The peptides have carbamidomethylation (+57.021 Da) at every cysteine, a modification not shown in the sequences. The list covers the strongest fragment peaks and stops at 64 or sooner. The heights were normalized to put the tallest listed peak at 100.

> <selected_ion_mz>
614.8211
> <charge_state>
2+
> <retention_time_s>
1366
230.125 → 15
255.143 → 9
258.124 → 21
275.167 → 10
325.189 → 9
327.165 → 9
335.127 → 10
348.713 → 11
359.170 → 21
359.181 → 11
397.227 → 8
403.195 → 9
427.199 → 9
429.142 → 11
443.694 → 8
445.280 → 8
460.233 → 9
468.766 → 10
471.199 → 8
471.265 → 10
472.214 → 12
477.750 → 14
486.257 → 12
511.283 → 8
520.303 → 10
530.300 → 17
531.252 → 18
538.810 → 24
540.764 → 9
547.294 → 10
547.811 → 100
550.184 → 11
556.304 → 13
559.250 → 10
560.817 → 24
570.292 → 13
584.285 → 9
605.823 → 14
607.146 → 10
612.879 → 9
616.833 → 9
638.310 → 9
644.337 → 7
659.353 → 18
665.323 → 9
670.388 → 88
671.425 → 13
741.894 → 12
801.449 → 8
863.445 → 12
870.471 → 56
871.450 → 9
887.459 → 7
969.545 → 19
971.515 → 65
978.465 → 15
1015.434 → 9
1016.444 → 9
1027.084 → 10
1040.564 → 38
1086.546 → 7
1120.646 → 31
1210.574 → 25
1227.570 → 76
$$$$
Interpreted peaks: y(3) 275.167, y(5) 445.280, y(7) 670.388, y(9) 870.471, y(10) 971.515, y(10)^2+ 486.257, b(2) 258.124, b(3) 359.170, b(5) 559.250, y(6)-NH3 556.304, y(10)-NH3^2+ 477.750, y(11)-H2O^2+ 570.292, a(2) 230.125, a(5) 531.252, p-H2O^2+ 605.823, internal-PQV 325.189
Putative peptide: AWTAEPQVAGAK
Match probability: 0.90
PTMs: none; Calculated mass: 1227.6248 Da; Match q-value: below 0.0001; Source protein: Bifunctional protein PutA (BruAb2_0509, Q578K6); Species: Brucella abortus; Order not shown by the fragments: A1-W2, A4-E5, P6-Q7, V8-A9, G10-K12

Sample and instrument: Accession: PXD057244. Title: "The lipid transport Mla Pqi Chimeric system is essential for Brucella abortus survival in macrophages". Sampled organism(s): Brucella abortus. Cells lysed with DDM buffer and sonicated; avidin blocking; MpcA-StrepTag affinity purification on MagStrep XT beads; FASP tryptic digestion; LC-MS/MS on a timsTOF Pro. Conditions of this sample: material: cell lysate; extract: Strep-tag affinity pull-down of MpcA (MagStrep XT beads). Proteins were subjected to digestion with trypsin. The data come from timsTOF Pro.